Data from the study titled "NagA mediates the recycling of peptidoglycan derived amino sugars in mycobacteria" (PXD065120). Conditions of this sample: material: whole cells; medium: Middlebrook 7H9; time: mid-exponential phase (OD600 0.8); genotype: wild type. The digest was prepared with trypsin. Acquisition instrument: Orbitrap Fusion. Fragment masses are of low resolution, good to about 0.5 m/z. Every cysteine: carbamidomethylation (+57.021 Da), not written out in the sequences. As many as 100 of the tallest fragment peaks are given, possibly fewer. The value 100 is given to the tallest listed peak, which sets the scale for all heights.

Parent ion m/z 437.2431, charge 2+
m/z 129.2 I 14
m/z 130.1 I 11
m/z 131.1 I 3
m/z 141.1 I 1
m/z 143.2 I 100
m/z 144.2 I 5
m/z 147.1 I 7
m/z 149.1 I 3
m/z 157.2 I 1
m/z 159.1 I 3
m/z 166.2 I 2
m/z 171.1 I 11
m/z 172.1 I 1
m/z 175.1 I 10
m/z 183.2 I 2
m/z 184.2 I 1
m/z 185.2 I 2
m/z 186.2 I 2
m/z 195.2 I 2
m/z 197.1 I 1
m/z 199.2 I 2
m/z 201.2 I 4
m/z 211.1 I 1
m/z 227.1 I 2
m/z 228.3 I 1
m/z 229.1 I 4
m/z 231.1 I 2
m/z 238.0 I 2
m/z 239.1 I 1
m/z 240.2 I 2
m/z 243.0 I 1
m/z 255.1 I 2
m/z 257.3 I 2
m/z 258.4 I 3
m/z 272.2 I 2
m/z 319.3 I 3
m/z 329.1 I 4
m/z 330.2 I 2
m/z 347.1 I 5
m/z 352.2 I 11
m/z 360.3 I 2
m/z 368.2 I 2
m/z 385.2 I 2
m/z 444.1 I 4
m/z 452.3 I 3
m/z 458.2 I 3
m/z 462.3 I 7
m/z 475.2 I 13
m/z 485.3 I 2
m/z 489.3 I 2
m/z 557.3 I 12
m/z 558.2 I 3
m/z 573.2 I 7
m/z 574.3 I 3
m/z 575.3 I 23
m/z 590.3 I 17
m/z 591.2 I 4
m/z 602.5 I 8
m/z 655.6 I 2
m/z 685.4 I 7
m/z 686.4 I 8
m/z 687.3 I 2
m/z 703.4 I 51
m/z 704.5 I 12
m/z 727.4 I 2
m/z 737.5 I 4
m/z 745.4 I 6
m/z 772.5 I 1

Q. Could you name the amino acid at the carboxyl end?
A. Lysine, K.

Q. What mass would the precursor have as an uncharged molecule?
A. Taking the proton mass 1.00728 off the m/z and then multiplying by 2 gives 872.472 Da.

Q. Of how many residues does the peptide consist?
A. It contains 8 residues.

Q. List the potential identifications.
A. GILDRGDK
Chance of being right: 98%

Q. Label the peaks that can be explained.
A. y1-H2O (129.2), a2 (143.2), y1 (147.1), b2 (171.1), y3 (319.3), y6(2+) (352.2), y4-NH3 (458.2), y4 (475.2), y5-NH3 (573.2), y5-NH3+i (574.3), y5 (590.3), y5+i (591.2), y6-H2O (685.4), y6-NH3 (686.4), y6-NH3+i (687.3), y6 (703.4), y6+i (704.5), b7 (727.4)

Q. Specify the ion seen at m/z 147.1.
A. m/z 147.1 is labelled y1, which refers to the last residue (K), charge 1+.

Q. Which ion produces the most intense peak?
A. For m/z 143.2, the assignment is a2: the first 2 residues (GI), charge 1+, minus CO.

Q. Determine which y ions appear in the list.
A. y1, y3, y4, y5 and y6.